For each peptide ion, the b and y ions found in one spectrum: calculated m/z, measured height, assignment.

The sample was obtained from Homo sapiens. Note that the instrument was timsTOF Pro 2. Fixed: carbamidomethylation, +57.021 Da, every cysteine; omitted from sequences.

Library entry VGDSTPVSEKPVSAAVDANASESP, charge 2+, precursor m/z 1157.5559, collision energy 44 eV
419.177 100 y4
460.204 70 b5
490.214 25 y5
656.325 58 b7
675.294 27 y7
960.427 25 y10
1097.547 25 b11
1118.496 55 y12
1196.616 27 b12
1425.722 25 b15
1442.712 30 y15
1524.790 58 b16
1639.817 27 b17

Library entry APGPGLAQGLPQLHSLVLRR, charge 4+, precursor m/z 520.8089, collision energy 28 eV
323.171 12 b4
372.248 100 y6++
440.777 48 y7++
493.277 52 b6
497.319 33 y8++
561.349 54 y9++
564.314 35 b7
609.875 82 y10++
694.928 10 y12++
749.394 21 b9
794.476 20 y14++
880.548 8 y7

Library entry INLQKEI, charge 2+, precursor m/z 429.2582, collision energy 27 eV
228.134 59 b2
341.218 61 b3
389.239 100 y3
469.277 31 b4
517.298 28 y4
597.372 15 b5
630.382 35 y5
726.414 14 b6
744.425 29 y6

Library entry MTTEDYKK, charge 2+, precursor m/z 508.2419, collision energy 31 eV
275.208 30 y2
438.271 45 y3
553.298 81 y4
682.341 85 y5
783.388 13 y6
884.436 100 y7

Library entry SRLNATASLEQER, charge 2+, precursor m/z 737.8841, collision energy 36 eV
304.162 12 y2
432.220 90 y3
471.267 13 b4
542.305 100 b5
561.263 41 y4
643.352 45 b6
674.347 33 y5
714.389 31 b7
761.379 12 y6
801.421 12 b8
832.416 27 y7
914.505 63 b9
933.464 50 y8
1004.501 30 y9
1043.548 60 b10
1118.544 15 y10
1171.607 63 b11
1231.628 43 y11
1300.649 58 b12

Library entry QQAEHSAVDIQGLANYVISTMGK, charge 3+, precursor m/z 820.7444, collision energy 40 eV
335.175 13 y3
483.717 18 b9++
506.760 40 y9++
523.254 24 y5
540.259 24 b10++
594.263 62 b5
632.799 100 b12++
636.339 96 y6
735.407 13 y7
781.882 71 b15++
851.401 12 b8
863.413 57 b16++
898.470 12 y8
966.428 65 b9
1012.513 77 y9
1083.550 73 y10
1166.584 13 y22++
1253.656 41 y12

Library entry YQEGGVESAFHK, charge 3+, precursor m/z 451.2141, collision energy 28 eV
284.172 35 y2
292.129 17 b2
421.172 41 b3
431.240 33 y3
437.725 22 y8++
466.235 100 y9++
502.277 40 y4
535.215 22 b5
589.309 37 y5
634.283 40 b6
718.352 43 y6
850.358 19 b8

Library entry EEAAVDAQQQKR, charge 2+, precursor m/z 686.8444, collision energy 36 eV
259.092 42 b2
303.214 43 y2
330.130 54 b3
401.167 42 b4
431.272 11 y3
500.235 17 b5
559.331 88 y4
615.262 13 b6
686.299 27 b7
687.390 35 y5
758.427 47 y6
873.454 100 y7
942.416 5 b9
972.522 36 y8
1043.559 28 y9
1070.475 5 b10
1114.596 23 y10

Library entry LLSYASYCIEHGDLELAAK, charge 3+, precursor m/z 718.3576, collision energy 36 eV
227.175 44 b2
289.187 43 y3
402.271 12 y4
531.314 21 y5
598.320 100 y11++
644.398 88 y6
678.335 47 y12++
759.867 29 y13++
803.383 25 y14++
816.446 29 y8
838.901 10 y15++
920.433 35 y16++
953.505 78 y9
963.949 96 y17++
1020.491 36 y18++
1082.548 10 y10
1195.632 22 y11
1355.662 10 y12

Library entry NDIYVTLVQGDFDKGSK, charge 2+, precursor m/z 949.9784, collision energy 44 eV
230.077 100 b2
343.161 64 b3
419.261 46 y4
506.225 56 b4
534.288 31 y5
605.293 40 b5
681.357 36 y6
706.341 11 b6
796.384 26 y7
819.425 25 b7
853.405 10 y8
918.493 19 b8
981.464 38 y9
1080.532 24 y10
1103.573 39 b10
1193.616 11 y11
1294.664 20 y12
1393.732 10 y13
1556.796 41 y14

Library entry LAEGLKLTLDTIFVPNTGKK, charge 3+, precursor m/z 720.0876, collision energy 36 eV
274.164 8 y5++
314.171 13 b3
322.690 67 y6++
371.193 31 b4
433.277 31 y4
470.297 15 b9++
484.277 15 b5
527.811 17 b10++
547.320 31 y5
578.335 62 b11++
612.372 28 b6
634.877 25 b12++
644.373 100 y6
717.404 7 y13++
725.456 35 b7
743.441 60 y7
826.503 23 b8
837.993 21 y15++
890.509 45 y8
939.587 33 b9
987.567 41 y18++
1003.594 6 y9
1054.614 32 b10
1104.641 7 y10
1155.662 20 b11
1268.746 6 b12

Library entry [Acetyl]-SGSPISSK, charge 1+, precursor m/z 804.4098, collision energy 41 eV
274.103 77 b3
321.177 97 y3
371.156 57 b4
434.261 100 y4
484.240 75 b5
571.272 94 b6
658.304 38 b7

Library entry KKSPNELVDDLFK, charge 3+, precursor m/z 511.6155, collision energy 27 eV
294.181 32 y2
342.687 53 b6++
368.697 34 y6++
399.229 34 b7++
407.265 42 y3
425.239 48 y7++
522.292 93 y4
563.791 65 b10++
595.309 65 y10++
637.319 100 y5
684.367 79 b6
736.388 87 y6
797.452 71 b7
849.472 36 y7
978.514 54 y8
1092.557 13 y9
1126.574 13 b10
1189.610 28 y10
1239.658 39 b11

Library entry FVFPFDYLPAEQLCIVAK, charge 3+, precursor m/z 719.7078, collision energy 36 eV
491.265 15 b4
564.808 95 y10++
590.333 60 y5
703.417 75 y6
753.361 10 b6
831.476 23 y7
916.424 11 b7
960.518 26 y8
1029.508 21 b8
1031.555 28 y9
1128.608 100 y10